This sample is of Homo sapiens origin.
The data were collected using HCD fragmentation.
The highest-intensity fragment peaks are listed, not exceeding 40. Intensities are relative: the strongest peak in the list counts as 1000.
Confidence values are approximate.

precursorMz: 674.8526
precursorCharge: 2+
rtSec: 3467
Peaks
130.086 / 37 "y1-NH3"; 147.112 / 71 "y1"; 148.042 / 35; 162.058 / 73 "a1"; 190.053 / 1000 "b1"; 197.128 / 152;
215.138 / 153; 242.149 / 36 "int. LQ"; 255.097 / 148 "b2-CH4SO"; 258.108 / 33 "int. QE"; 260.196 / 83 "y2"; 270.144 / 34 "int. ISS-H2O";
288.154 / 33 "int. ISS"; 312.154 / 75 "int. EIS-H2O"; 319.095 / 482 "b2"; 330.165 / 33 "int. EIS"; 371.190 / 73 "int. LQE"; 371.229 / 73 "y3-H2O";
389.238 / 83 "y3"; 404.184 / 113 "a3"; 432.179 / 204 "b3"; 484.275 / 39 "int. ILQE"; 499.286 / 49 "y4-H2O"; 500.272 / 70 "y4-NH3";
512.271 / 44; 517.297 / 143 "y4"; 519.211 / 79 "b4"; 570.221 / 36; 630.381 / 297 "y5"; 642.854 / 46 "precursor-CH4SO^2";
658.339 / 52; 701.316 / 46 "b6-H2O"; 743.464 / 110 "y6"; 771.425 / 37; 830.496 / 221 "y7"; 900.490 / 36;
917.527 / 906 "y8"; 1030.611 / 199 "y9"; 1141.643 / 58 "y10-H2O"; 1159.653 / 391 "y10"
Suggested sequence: [Acetyl]-M[Oxidation]EISSILQELK
Reliability: 0.99
Runners-up: none
Modified residues: acetylation on the N-terminus and oxidation on M1; Calculated monoisotopic mass: 1347.6956 Da; Explained intensity: 91%; Backbone bonds with an ion: 10 of 10; Observed mass: 1347.691 Da